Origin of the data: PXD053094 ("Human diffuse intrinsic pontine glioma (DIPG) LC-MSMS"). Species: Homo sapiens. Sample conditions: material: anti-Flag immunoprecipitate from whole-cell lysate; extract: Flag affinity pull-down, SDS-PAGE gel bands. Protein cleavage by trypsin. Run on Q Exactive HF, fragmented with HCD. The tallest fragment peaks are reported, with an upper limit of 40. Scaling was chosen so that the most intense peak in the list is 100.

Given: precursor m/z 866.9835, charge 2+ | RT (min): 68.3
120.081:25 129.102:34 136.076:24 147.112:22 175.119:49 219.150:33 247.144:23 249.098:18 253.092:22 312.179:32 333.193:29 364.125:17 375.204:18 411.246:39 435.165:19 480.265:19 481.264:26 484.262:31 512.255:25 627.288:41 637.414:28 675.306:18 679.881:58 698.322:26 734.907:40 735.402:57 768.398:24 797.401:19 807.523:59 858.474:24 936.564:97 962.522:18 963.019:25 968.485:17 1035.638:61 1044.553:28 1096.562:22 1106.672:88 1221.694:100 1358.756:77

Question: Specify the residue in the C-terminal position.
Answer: Arginine (R).

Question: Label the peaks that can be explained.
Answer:
175.119  y1
312.179  y2
411.246  y3
637.414  y5
807.523  y7
936.564  y8
1035.638  y9
1106.672  y10
1221.694  y11
1358.756  y12
679.881  y12 2+
247.144  b2
375.204  b3
512.255  b4
627.288  b5
698.322  b6
797.401  b7
734.907  y13-H2O 2+
735.402  y13-NH3 2+
219.150  a2
858.474  p-NH3 2+
253.092  internal HD
120.081  imm. F

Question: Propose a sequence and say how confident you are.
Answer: FVQHDAVEGILIVHR (99%)

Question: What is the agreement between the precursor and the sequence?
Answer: The m/z should be 866.9783 in theory, so the error is +6.0 ppm.

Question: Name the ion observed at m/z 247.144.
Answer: m/z 247.144 is due to b2, that is, the first 2 residues (FV), charge 1+.

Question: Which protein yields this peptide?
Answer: SHC SH2 domain-binding protein 1 (SHCBP1, Q8NEM2), residues 438 to 452.

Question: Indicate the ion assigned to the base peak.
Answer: Identity of m/z 1221.694: y11 - the last 11 residues (DAVEGILIVHR), charge 1+.